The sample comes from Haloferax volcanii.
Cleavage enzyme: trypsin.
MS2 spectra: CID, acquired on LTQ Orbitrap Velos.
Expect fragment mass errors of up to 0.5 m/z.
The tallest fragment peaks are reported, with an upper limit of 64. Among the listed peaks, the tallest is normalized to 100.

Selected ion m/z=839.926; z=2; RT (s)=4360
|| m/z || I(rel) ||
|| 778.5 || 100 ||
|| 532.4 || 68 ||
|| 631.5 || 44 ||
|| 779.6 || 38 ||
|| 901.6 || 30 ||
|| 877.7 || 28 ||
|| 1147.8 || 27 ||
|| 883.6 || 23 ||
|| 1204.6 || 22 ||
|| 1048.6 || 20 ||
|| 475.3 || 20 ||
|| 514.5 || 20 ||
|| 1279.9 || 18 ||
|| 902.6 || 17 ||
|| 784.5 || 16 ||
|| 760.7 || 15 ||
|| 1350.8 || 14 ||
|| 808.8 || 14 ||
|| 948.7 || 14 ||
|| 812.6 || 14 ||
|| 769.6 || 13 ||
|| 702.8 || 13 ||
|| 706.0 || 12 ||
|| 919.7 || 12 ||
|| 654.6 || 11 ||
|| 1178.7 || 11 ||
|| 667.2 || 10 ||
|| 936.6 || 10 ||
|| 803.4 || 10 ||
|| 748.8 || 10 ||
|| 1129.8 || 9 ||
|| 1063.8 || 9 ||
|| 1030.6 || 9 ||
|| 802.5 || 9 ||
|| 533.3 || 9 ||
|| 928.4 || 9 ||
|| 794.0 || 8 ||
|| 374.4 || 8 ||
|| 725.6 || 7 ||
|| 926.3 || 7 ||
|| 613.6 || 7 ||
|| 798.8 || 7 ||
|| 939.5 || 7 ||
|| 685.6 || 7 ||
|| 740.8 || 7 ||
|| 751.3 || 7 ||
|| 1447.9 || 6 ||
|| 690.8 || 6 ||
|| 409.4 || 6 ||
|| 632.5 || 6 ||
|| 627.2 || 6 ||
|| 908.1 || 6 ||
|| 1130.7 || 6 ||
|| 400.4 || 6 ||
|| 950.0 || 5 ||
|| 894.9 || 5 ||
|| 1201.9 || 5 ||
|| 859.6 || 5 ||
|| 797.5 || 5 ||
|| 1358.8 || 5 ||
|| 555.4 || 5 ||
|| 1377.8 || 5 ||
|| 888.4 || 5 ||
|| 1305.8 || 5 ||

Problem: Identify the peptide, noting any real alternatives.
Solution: SAVAATDDAVFVGTAAGR
Posterior probability: 99%
Other candidates: none found

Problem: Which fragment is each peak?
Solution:
m/z 374.4: y4
m/z 400.4: b5
m/z 475.3: y5
m/z 514.5: y6-H2O
m/z 532.4: y6
m/z 533.3: y6 isotope
m/z 613.6: y7-H2O
m/z 631.5: y7
m/z 632.5: y7 isotope
m/z 667.2: y14-H2O(2+)
m/z 778.5: y8
m/z 779.6: y8 isotope
m/z 784.5: b9-H2O
m/z 802.5: b9
m/z 859.6: y9-H2O
m/z 877.7: y9
m/z 883.6: b10-H2O
m/z 901.6: b10
m/z 902.6: b10 isotope
m/z 948.7: y10
m/z 1030.6: b11-H2O
m/z 1048.6: b11
m/z 1063.8: y11
m/z 1147.8: b12
m/z 1178.7: y12
m/z 1204.6: b13
m/z 1279.9: y13
m/z 1305.8: b14
m/z 1350.8: y14
m/z 1358.8: b15-H2O
m/z 1447.9: b16

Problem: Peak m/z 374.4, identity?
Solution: It is y4 at m/z 374.4: the last 4 residues (AAGR), charge 1+.

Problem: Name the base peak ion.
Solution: The ion y8 gives the peak at m/z 778.5; it corresponds to the last 8 residues (FVGTAAGR), charge 1+.

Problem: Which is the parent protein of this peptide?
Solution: PQQ-binding-like beta-propeller repeat protein (JK351_02995, A0A8T5BY73), residues 27 to 44 (other genes whose proteins hold it: 2).